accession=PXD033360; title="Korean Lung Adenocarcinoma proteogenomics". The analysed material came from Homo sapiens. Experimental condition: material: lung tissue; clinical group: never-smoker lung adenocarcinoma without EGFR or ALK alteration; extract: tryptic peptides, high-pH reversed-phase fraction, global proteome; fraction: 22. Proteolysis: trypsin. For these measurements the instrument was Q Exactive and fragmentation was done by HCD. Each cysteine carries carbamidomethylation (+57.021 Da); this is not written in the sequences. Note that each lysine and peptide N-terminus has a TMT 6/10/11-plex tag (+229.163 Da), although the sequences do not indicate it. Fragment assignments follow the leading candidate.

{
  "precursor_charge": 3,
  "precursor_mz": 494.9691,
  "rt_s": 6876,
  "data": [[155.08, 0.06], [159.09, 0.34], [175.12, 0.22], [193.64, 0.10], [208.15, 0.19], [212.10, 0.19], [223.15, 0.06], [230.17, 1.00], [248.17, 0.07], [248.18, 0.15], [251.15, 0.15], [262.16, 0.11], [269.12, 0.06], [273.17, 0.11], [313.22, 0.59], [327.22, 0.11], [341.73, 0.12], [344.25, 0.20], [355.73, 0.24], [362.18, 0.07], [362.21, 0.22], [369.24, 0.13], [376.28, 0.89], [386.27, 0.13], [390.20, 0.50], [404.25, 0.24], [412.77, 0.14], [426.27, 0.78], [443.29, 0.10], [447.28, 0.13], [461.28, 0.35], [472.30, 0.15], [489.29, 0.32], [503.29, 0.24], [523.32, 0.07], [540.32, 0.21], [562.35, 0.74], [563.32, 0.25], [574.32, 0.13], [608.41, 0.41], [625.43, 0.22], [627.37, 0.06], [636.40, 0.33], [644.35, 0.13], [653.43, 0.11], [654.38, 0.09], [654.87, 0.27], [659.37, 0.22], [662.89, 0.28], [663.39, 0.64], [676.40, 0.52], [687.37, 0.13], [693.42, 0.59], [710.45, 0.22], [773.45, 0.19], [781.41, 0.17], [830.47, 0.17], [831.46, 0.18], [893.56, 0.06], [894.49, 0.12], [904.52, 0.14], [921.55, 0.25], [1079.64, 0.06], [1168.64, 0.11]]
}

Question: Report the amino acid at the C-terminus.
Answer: Lysine (K).

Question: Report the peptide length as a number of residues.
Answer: Residues: 9.

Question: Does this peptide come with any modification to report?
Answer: None.

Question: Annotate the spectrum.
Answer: {"int. GP": 155.08, "imm(W)": 159.09, "b1++": 193.64, "int. PN": 212.10, "cleaved tag": 230.17, "b3-NH3++": 262.16, "int. GPN": 269.12, "y2-NH3++": 273.17, "b4++": 327.22, "b5++": 355.73, "y1": 376.28, "b1": 386.27, "b6++": 404.25, "b2-NH3": 426.27, "b2": 443.29, "b7++": 461.28, "parent-NH3+++": 489.29, "b3-NH3": 523.32, "y2": 562.35, "a4": 625.43, "b4-NH3": 636.40, "b4": 653.43, "y3-NH3": 659.37, "y3": 676.40, "b5-NH3": 693.42, "b5": 710.45, "y4": 773.45, "y5": 830.47, "a7": 893.56, "b7-NH3": 904.52, "b7": 921.55}

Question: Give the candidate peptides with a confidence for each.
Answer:
1. RGPLGPNWK (confidence 99%)

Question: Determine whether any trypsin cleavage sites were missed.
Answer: Missed cleavage count: 1; located after R1.

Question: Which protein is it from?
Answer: Phosphatidylinositol transfer protein beta isoform (PITPNB, P48739), residues 170 to 178 (shared; other genes: 1).

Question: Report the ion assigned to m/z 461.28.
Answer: m/z 461.28 represents b7++, namely the first 7 residues (RGPLGPN), charge 2+.